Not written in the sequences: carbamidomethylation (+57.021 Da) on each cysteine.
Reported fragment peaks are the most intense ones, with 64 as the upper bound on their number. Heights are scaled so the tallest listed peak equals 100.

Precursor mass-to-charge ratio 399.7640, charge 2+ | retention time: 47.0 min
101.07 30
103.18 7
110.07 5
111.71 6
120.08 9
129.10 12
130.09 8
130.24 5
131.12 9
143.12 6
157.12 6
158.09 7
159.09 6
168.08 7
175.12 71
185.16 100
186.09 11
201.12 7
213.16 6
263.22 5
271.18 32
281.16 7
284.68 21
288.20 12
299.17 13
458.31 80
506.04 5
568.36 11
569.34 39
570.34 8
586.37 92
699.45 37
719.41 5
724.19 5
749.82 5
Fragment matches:
  175.12 y1 +R
  288.20 y2 +L
  458.31 y4 +GL
  586.37 y5 +Q
  699.45 y6 +L
  213.16 b2 +VL
  158.09 y1-NH3
  271.18 y2-NH3
  569.34 y5-NH3
  185.16 a2
  186.09 internal QG
  299.17 internal LQG
  101.07 immonium Q
Putative IDs:
  VLQGLLR, 99%
PTMs: none
Elemental formula: C36H67N11O9
Calculated monoisotopic mass: 797.5123 Da
Cleavages seen: 5 of 6
Precursor neutral mass: 797.513 Da

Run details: Material from Homo sapiens was analysed. Recorded for this sample: material: well-differentiated pediatric bronchial epithelial cell culture secretome; time: 96 hours post-infection. enzyme=trypsin. Tandem mass spectra were obtained on Q Exactive by means of HCD fragmentation.